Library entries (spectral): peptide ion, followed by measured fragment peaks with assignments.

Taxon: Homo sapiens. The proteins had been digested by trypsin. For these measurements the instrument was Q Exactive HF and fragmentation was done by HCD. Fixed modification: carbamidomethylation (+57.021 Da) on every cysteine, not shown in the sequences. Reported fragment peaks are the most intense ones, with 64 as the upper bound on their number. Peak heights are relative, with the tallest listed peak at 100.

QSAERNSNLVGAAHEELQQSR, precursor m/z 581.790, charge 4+
161.09=6
171.08=8
175.12=10 = y(1)
183.15=7
189.09=6
201.12=6
202.08=7 = int NS
209.10=8 = int AH
210.03=7
211.14=10
219.15=7
228.14=9 = int NL
262.15=9 = y(2)
267.11=10 = int HE
309.17=11
337.16=12 = int GAAH
390.21=17 = y(3)
435.20=14 = b(8)-H2O 2+
513.75=8 = y(8) 2+
569.78=14 = b(11)-H2O 2+
577.29=14 = prec-H2O 4+
577.54=15 = prec-H2O 4+ 13C
577.79=17
584.79=6 = y(10) 2+
595.25=7
604.79=6 = y(11)-NH3 2+
605.30=20 = b(12)-H2O 2+
613.30=56 = y(11) 2+
631.35=39 = y(5)
640.82=18 = b(13)-H2O 2+
657.33=12
662.83=27 = y(12) 2+
669.29=17 = b(6)-NH3
682.83=19
683.34=22
684.35=6
709.35=7 = b(14)-H2O 2+
719.37=7 = y(13) 2+
726.35=9
738.32=6
742.39=8 = y(6)-H2O
756.32=14 = b(7)-NH3
760.40=59 = y(6)
776.88=6
777.38=7
790.39=9
802.40=8
820.40=6
853.36=6
869.40=6
870.37=64 = b(8)-NH3
872.40=13 = y(7)-NH3
873.42=6
887.40=7 = b(8)
889.44=100 = y(7)
927.36=20
928.35=11
955.46=14
983.46=13 = b(9)-NH3
984.47=6
1026.49=16 = y(8)
1055.46=10
1154.52=9
1225.58=8 = y(11)
Certainty: 0.99